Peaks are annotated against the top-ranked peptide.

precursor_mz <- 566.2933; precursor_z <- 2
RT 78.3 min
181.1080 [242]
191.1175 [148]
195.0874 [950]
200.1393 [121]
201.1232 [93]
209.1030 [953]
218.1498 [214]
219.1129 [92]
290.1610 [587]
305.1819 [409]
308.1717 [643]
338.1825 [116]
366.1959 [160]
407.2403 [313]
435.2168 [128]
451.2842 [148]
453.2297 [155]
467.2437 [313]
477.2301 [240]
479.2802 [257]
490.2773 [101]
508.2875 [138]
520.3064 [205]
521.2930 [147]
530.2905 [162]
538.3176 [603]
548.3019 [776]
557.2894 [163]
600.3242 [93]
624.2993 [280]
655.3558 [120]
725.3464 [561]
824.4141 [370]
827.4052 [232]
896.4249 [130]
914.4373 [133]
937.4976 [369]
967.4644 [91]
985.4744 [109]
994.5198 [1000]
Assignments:
mz,ion
218.1498,y2+
305.1819,y3+
477.2301,y5+
624.2993,y6+
725.3464,y7+
824.4141,y8+
937.4976,y9+
994.5198,y10+
195.0874,b2+
308.1717,b3+
407.2403,b4+
508.2875,b5+
655.3558,b6+
827.4052,b8+
914.4373,b9+
985.4744,b10+
200.1393,y2-H2O+
201.1232,y2-NH3+
290.1610,b3-H2O+
490.2773,b5-H2O+
896.4249,b9-H2O+
967.4644,b10-H2O+
557.2894,precursor-H2O++
Peptide candidates: {"HGLVTFGDSAK": 0.99}
Modified residues: none
Calculated monoisotopic mass: 1130.5720 Da
Precursor error: +0.0 ppm
Cleavages seen: 9 of 10
Protein: Oxidoreductase, short-chain dehydrogenase/reductase family (CT1774, Q8KBL2)
Species: Chlorobaculum tepidum
Order not fixed by the main ion series: G7-D8

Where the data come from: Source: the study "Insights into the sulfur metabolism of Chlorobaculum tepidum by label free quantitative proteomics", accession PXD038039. Species of origin: Chlorobaculum tepidum TLS. Recorded for this sample: material: whole cell lysate; time: 40 hours post incubation. Digestion: trypsin. Fragmentation: HCD.